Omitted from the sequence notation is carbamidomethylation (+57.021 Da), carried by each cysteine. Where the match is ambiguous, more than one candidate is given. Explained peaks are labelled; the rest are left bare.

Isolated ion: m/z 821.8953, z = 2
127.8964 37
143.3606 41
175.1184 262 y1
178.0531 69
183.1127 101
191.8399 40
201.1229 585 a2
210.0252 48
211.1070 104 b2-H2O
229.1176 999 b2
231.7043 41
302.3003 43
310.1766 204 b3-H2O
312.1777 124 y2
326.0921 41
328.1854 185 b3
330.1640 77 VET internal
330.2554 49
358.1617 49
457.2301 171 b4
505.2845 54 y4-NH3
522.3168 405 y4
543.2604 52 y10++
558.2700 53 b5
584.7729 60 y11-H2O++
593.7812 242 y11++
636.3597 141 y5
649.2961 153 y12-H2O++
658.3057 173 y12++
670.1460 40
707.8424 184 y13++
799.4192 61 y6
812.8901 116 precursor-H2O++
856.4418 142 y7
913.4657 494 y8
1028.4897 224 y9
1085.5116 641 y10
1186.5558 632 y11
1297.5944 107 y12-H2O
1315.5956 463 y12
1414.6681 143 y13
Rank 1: EVVETGDGGYNPLHR
Match probability: 99%
Modifications: none
Formula: C70H107N21O25
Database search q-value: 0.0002

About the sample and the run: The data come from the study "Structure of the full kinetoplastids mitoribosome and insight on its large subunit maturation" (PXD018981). Organisms in this study: Leishmania tarentolae and Trypanosoma cruzi cruzi. Proteolysis was carried out with trypsin. Instrument for these spectra: Q Exactive.